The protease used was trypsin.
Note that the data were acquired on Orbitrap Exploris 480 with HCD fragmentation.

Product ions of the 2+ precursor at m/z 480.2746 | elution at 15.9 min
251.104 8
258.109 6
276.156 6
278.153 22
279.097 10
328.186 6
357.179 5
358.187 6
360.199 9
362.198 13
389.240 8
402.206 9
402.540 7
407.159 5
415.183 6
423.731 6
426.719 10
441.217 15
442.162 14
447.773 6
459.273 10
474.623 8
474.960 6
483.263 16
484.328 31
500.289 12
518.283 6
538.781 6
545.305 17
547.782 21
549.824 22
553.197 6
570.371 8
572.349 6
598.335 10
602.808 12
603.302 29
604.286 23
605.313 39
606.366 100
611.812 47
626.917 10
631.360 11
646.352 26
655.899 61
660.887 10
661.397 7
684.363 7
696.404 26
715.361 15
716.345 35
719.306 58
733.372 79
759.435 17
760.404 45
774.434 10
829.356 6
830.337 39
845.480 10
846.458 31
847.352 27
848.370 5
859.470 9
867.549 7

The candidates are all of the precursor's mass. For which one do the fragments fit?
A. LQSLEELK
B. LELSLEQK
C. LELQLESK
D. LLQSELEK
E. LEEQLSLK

(D)

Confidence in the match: firm, 99%
Labelled peaks: y2 276.156, y6-18^2 358.187, y3 389.240, y7^2 423.731, y4 518.283, y5 605.313, y6-18 715.361, y6-17 716.345, y6 733.372, y7 846.458